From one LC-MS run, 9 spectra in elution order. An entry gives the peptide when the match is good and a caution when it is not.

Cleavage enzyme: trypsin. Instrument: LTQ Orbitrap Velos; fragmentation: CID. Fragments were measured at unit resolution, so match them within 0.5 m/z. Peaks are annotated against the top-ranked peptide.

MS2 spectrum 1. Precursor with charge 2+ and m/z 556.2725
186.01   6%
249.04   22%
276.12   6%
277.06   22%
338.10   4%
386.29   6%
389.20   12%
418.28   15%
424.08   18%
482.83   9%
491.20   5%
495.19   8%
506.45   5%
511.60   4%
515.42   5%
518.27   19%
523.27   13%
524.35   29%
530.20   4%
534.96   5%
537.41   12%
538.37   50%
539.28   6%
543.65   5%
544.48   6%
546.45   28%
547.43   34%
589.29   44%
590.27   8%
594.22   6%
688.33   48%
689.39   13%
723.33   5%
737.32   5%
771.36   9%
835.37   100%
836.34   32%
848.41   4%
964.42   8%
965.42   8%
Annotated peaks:
a2 249.04
y2 276.12
b2 277.06
y3 389.20
y7 2+ 418.28
b3 424.08
y8 2+ 482.83
a4 495.19
y4 518.27
b4 523.27
prec-H2O 2+ 547.43
y5 589.29
y5 isotope 590.27
b5 594.22
y6 688.33
y6 isotope 689.39
b6 723.33
y7 835.37
y8 964.42
b8 965.42
Top hit: FEM(ox)VAEIEK
Posterior probability: 0.90
Theoretical neutral mass: 1110.5267 Da
Mass error: +3.4 ppm
Order not fixed by the main ion series: none

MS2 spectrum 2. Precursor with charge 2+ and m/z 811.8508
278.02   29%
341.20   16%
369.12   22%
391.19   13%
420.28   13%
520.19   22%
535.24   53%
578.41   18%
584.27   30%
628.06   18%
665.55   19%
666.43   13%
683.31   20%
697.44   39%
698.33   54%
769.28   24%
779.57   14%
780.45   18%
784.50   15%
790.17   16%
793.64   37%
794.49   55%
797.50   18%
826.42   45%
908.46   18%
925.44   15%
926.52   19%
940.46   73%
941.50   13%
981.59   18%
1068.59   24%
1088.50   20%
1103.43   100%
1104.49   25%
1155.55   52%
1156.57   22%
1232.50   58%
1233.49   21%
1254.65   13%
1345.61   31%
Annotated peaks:
b2 278.02
b3 391.19
y4 420.28
b4 520.19
y5 535.24
b5 683.31
y6 698.33
y7 or a6 769.28
b6-NH3 780.45
b6 797.50
y8 826.42
b8-NH3 908.46
b8 925.44
y9 940.46
y9 isotope 941.50
b9 1088.50
y10 1103.43
y10 isotope 1104.49
y11 1232.50
y11 isotope 1233.49
y12 1345.61
Top hit: YNIEYNGAYN(deam)GSEK
Posterior probability: 0.98
Theoretical neutral mass: 1621.6896 Da
Mass error: -1.6 ppm
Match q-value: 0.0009
Order not fixed by the main ion series: Y1-N2, G7-A8, G11-K14

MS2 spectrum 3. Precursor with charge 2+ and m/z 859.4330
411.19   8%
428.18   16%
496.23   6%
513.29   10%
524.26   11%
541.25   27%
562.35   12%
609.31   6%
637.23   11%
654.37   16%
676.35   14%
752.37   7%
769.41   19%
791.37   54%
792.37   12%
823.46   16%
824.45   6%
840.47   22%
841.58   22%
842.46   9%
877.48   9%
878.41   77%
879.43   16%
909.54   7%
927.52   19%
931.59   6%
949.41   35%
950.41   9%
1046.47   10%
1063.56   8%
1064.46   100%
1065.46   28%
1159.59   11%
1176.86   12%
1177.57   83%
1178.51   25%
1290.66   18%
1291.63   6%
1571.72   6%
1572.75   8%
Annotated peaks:
b4-NH3 411.19
b4 428.18
a5 513.29
b5-NH3 524.26
b5 541.25
y6 562.35
b6 654.37
y7 676.35
b7-NH3 752.37
b7 769.41
y8 791.37
y8 isotope 792.37
b8-NH3 823.46
b8-NH3 isotope 824.45
b8 840.47
y9 878.41
y9 isotope 879.43
b9-H2O 909.54
b9 927.52
y10-H2O 931.59
y10 949.41
y10 isotope 950.41
y11-H2O 1046.47
y11 1064.46
y11 isotope 1065.46
y12-H2O 1159.59
y12 1177.57
y12 isotope 1178.51
y13 1290.66
y13 isotope 1291.63
b16 1571.72
Top hit: LANEIIDASN(deam)NTGSAVK
Posterior probability: 0.85
Alternatives: LANEIIDASNN(deam)TGSAVK, probability 0.10
Theoretical neutral mass: 1716.8530 Da
Mass error: -0.9 ppm
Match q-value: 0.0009
Order not fixed by the main ion series: L1-E4, T12-V16

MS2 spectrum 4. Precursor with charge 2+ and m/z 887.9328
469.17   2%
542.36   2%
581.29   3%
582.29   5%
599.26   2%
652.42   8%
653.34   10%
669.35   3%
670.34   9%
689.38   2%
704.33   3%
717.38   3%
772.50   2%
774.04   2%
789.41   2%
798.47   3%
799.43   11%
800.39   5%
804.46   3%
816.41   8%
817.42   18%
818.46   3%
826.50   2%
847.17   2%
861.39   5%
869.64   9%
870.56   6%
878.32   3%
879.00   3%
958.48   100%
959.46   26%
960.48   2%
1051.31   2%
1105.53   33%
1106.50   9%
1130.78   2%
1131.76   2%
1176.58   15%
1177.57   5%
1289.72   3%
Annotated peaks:
b4-NH3 469.17
b5-H2O 581.29
b5-NH3 582.29
b5 599.26
b6-H2O 652.42
b6-NH3 653.34
b6 670.34
y6 717.38
a7 789.41
b7-H2O 799.43
y7 804.46
b7 817.42
b7 isotope 818.46
y8 861.39
prec-H2O 2+ 879.00
y9 958.48
y9 isotope 959.46
y10 1105.53
y10 isotope 1106.50
y11 1176.58
y11 isotope 1177.57
y12 1289.72
Top hit: QVQ(deam)ELAFPGSAQDVER
Posterior probability: 0.65
Alternatives: Q(deam)VQELAFPGSAQDVER, probability 0.30

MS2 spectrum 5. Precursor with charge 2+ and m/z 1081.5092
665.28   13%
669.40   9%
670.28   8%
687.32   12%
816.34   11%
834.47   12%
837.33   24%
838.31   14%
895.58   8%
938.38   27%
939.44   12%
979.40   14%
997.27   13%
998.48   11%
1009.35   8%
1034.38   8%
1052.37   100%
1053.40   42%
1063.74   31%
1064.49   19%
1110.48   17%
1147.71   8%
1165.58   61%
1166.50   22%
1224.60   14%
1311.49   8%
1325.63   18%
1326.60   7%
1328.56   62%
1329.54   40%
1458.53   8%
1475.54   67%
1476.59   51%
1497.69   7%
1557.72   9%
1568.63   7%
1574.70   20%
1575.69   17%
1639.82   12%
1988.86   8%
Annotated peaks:
y6 665.28
b7-H2O 669.40
b7 687.32
b8-H2O 816.34
b8 834.47
y8 837.33
y8 isotope 838.31
y16 2+ 895.58
y9 938.38
y9 isotope 939.44
b9-H2O 979.40
b9 997.27
y10-H2O 1034.38
y10 1052.37
y10 isotope 1053.40
b10 1110.48
y11 1165.58
y11 isotope 1166.50
b11 1224.60
y12-NH3 1311.49
b12 1325.63
b12 isotope 1326.60
y12 1328.56
y12 isotope 1329.54
y13-NH3 1458.53
y13 1475.54
y13 isotope 1476.59
b14 1497.69
y14-NH3 1557.72
b15 1568.63
y14 1574.70
y14 isotope 1575.69
Top hit: TN(deam)GVSQVFYLNTGDASNFAR
Posterior probability: 0.95
Theoretical neutral mass: 2161.0076 Da
Mass error: -1.7 ppm
Order not fixed by the main ion series: T1-V4, S5-Q6, G13-D14, S16-R20

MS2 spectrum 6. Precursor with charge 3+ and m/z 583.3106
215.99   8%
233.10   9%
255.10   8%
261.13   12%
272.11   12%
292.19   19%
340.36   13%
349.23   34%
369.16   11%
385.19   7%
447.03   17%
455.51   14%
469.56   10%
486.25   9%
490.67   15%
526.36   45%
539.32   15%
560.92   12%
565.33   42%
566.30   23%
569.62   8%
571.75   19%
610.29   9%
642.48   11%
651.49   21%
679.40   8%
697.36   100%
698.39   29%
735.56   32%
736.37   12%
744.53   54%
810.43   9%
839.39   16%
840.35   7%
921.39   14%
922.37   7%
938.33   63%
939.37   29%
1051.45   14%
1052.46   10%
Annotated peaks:
a2 233.10
y2-NH3 255.10
b2 261.13
y2 272.11
y5 2+ 292.19
y6 2+ 349.23
y3 385.19
y8 2+ 455.51
b7 2+ 469.56
y4 486.25
b8 2+ 526.36
y10-H2O 2+ 560.92
y5-H2O 565.33
y10 2+ 569.62
b4 610.29
y11-H2O 2+ 642.48
y11 2+ 651.49
y6-H2O 679.40
y6 697.36
y6 isotope 698.39
y12-H2O 2+ 735.56
y12 2+ 744.53
y7 810.43
b6 839.39
b6 isotope 840.35
b7-NH3 921.39
b7-NH3 isotope 922.37
b7 938.33
b7 isotope 939.37
b8 1051.45
b8 isotope 1052.46
Top hit: FIWYN(deam)NVINPTLPR
Posterior probability: 0.55
Alternatives: FIWYNN(deam)VINPTLPR, probability 0.45

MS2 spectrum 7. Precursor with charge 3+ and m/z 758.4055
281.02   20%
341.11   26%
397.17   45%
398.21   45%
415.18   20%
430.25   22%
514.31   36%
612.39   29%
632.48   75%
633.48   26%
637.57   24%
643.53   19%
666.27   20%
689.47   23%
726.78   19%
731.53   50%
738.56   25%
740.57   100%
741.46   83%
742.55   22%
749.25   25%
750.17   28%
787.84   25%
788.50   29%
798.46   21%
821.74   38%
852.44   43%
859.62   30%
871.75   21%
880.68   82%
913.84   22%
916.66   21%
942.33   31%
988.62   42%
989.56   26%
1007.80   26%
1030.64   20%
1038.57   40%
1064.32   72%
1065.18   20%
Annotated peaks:
b4 415.18
y4 or y8 2+ 430.25
b5 514.31
y6 632.48
y6 isotope 633.48
y11 2+ 637.57
b12 2+ 643.53
y7 731.53
y13 2+ 738.56
y14 2+ 787.84
b8 798.46
b15 2+ 821.74
y15 2+ 852.44
y8 859.62
y16-H2O 2+ or b16 2+ 871.75
y16 2+ 880.68
y9 988.62
y9 isotope 989.56
b19 2+ 1007.80
b20 2+ 1064.32
Top hit: TLEAVGQVN(deam)SWVEQVTTGLIK
Posterior probability: 0.95
Theoretical neutral mass: 2272.1951 Da
Mass error: -0.2 ppm
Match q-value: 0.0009
Order not fixed by the main ion series: T1-A4, N9-S10, W11-V12, T16-L19

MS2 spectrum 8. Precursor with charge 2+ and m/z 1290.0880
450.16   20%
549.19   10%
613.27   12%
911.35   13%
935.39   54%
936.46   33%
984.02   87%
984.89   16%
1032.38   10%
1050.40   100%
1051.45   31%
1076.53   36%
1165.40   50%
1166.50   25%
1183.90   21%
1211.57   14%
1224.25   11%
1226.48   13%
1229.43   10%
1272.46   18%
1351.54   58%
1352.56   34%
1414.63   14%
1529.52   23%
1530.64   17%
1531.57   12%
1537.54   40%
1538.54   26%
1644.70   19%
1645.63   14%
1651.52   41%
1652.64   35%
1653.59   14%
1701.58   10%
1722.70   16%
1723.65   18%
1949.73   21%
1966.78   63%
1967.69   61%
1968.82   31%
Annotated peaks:
y4 450.16
y5 549.19
b6 613.27
b9-NH3 911.35
y9 935.39
y9 isotope 936.46
y17 2+ 984.02
y10-H2O 1032.38
y10 1050.40
y10 isotope 1051.45
y19 2+ 1076.53
y11 1165.40
y11 isotope 1166.50
y21 2+ 1183.90
b11-NH3 1211.57
y22-H2O 2+ 1224.25
y12 1351.54
y12 isotope 1352.56
b12 1414.63
b13 1529.52
b13 isotope 1530.64
y13 1537.54
y13 isotope 1538.54
b14 1644.70
b14 isotope 1645.63
y14 1651.52
y14 isotope 1652.64
b15 1701.58
y15 1722.70
y15 isotope 1723.65
y17-NH3 1949.73
y17 1966.78
y17 isotope 1967.69
Top hit: NVVDGQPFANWWDN(deam)GSNQVAFGR
Posterior probability: 0.95
Theoretical neutral mass: 2578.1625 Da
Mass error: -0.4 ppm
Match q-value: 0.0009
Protein: Alpha-amylase (Q7M328)
Protein positions: 399-421
Order not fixed by the main ion series: N1-V2, V3-D4, G5-Q6, P7-F8, S16-Q18, A20-R23

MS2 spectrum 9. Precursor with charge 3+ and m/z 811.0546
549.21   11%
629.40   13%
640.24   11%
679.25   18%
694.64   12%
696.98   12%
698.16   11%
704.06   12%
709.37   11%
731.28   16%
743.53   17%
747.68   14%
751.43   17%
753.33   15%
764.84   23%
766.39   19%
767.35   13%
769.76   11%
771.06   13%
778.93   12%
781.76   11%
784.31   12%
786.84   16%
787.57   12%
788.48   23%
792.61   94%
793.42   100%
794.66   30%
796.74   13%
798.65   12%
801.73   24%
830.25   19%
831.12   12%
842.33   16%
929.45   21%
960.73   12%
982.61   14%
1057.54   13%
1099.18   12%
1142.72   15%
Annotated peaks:
y5-NH3 549.21
b5-H2O 640.24
y6 679.25
y13 2+ 743.53
b13 2+ 751.43
b6-H2O 753.33
y14 2+ 786.84
y15 2+ or a7 830.25
y7 842.33
y8 929.45
y17 2+ 960.73
y9 1057.54
b19 2+ 1099.18
b20 2+ 1142.72
Top hit: FESFFLSSTQAQQSYLQGFSK via the M+1 peak
Posterior probability: 0.65
Alternatives: FESFFLSSTQAQ(deam)QSYLQGFSK, probability 0.15; FESFFLSSTQ(deam)AQQSYLQGFSK, probability 0.10